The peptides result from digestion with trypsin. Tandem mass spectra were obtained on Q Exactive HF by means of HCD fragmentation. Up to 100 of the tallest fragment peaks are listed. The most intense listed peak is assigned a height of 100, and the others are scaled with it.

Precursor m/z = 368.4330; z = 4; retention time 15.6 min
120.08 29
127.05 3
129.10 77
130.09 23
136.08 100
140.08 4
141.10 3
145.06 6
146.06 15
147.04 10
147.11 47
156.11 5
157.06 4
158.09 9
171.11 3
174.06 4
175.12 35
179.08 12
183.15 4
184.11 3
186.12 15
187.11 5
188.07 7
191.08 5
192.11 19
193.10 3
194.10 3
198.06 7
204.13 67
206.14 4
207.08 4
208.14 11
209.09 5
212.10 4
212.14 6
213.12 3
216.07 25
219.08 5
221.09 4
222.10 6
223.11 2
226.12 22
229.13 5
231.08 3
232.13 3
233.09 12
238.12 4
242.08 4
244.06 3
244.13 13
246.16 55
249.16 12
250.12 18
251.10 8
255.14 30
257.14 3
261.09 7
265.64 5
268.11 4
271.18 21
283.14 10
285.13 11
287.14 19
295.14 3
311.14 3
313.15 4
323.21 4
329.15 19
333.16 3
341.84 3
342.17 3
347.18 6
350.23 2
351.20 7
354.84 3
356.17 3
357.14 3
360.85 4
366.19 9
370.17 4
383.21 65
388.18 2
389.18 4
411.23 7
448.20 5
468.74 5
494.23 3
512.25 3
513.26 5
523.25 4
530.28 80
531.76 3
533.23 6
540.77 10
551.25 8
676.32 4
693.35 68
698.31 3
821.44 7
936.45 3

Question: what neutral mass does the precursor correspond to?
1469.703 Da, the result of (m/z minus 1.00728) times 4.

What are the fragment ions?
  175.12 y1
  246.16 y2
  383.21 y3
  192.11 y3²⁺
  530.28 y4
  265.64 y4²⁺
  693.35 y5
  347.18 y5²⁺
  821.44 y6
  411.23 y6²⁺
  468.74 y7²⁺
  512.25 y8²⁺
  341.84 y8³⁺
  540.77 y9²⁺
  360.85 y9³⁺
  158.09 y1-NH3
  229.13 y2-NH3
  366.19 y3-NH3
  513.26 y4-NH3
  676.32 y5-NH3
  531.76 y9-H2O²⁺
  261.09 b2-NH3
  250.12 a2
  127.05 int GS-H2O
  145.06 int GS
  171.11 int IG
  244.13 int DK
  283.14 int YF-CO
  285.13 int FH
  311.14 int YF
  356.17 int FHA
  388.18 int GSDK
  448.20 int YFH
  494.23 int SDKY
  120.08 immonium F
  136.08 immonium Y
  342.17 y8³⁺+i

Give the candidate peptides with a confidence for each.
NYIGSDKYFHAR (confidence 99%)